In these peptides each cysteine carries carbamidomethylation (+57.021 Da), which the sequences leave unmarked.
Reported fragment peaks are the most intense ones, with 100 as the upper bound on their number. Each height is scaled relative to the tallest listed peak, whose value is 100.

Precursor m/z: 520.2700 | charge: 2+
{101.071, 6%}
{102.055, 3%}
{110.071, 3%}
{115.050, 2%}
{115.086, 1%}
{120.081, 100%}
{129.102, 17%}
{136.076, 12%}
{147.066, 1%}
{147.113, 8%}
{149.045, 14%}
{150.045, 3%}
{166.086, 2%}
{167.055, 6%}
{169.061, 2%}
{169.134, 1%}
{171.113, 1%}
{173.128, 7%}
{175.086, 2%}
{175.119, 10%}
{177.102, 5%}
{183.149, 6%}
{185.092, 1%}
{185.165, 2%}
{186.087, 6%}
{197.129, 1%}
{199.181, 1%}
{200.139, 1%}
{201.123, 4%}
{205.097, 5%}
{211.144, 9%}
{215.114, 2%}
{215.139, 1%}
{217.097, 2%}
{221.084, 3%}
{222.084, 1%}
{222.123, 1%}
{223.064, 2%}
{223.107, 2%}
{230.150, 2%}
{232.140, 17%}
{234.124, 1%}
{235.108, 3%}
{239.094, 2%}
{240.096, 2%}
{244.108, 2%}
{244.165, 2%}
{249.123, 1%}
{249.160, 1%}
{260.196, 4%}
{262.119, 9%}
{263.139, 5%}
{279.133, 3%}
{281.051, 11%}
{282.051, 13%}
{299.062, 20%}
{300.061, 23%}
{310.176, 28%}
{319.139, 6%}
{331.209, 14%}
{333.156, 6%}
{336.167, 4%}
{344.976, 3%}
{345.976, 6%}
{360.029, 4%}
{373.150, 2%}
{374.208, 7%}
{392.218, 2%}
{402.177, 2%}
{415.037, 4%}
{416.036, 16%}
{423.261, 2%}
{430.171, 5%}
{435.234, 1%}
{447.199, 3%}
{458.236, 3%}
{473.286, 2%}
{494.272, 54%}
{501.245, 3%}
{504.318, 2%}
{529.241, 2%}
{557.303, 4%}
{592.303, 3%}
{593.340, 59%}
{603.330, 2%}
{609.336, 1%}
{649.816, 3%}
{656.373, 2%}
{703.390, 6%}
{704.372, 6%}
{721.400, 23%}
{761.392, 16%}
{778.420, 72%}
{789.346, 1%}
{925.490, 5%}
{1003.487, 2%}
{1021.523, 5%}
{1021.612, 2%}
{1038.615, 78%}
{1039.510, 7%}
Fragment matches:
Imm-F 120.081
y7 778.420
y5 593.340
y4 494.272
y6 721.400
y2 232.140
y7-NH3 761.392
y3 331.209
Imm-Y 136.076
y1 175.119
b3 262.119
int. GQ 186.087
Imm-Q 101.071
y6-NH3 704.372
b4 319.139
int. FGQ 333.156
int. GF 205.097
int. GF-CO 177.102
int. VY 263.139
b5-NH3 430.171
y8 925.490
b5 447.199
b3-H2O 244.108
y2-NH3 215.114
b6-NH3 529.241
b2 115.050
a3 234.124
Ranked matches:
* GGFGQVYVGR: confident, 99%
Formula: C47H70N14O13
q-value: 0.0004

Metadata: The sample is from Nicotiana benthamiana. Sample details: material: leaf nuclear fractions and isolated Cajal bodies; extract: fluorescence-activated sorted nuclei and particles, crosslink reversed; method: label-free, Orbitrap Exploris 480, top20 HCD; pooled peak list. Peptides were produced with trypsin as the protease. Processing: isotope clusters collapsed and converted to charge 1; other peaks left as measured.